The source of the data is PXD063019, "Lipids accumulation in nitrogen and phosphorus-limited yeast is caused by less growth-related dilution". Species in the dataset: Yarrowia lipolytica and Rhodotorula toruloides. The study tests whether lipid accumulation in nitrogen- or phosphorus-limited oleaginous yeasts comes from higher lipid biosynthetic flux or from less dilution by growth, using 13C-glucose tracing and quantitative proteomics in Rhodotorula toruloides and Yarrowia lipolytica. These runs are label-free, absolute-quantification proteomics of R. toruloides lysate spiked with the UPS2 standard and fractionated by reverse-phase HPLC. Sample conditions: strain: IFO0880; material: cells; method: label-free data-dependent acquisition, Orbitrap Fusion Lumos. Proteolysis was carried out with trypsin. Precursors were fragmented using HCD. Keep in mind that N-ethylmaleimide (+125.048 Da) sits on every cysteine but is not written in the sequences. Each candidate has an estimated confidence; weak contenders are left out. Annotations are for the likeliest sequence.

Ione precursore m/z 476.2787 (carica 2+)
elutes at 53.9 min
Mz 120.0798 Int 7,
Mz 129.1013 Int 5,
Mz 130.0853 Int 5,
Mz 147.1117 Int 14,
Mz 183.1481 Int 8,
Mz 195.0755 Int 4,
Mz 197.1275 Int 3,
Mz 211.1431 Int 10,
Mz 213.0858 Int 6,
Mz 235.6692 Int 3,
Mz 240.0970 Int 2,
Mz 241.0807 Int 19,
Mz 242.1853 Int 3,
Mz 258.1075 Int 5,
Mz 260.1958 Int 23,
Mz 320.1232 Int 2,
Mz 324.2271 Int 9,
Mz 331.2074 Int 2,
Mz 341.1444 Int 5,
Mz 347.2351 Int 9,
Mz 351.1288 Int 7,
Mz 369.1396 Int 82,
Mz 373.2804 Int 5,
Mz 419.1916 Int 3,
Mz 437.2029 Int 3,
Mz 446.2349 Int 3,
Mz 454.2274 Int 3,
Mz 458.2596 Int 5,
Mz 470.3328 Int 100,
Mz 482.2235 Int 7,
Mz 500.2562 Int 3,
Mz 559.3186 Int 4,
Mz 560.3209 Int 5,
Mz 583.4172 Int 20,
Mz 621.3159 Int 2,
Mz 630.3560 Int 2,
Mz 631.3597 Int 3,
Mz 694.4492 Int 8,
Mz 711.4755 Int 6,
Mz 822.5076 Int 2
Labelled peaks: 147.11: y1 | 260.20: y2 | 373.28: y3 | 470.33: y4 | 235.67: y4^2 | 583.42: y5 | 711.48: y6 | 822.51: y7 | 241.08: b2 | 369.14: b3 | 482.22: b4 | 129.10: y1-H2O | 130.09: y1-NH3 | 242.19: y2-H2O | 694.45: y6-NH3 | 351.13: b3-H2O | 213.09: a2 | 341.14: a3 | 454.23: a4 | 183.15: int LP-CO | 211.14: int LP | 240.10: int E[-18.0106]Q | 324.23: int LPI
Best match: EE[-18.0106]QLPILK
P(correct): 0.50
Other possibilities: E[-18.0106]EQLPILK, probability 0.35
The site of the modification is ambiguous.
Neutral mass: 950.543 Da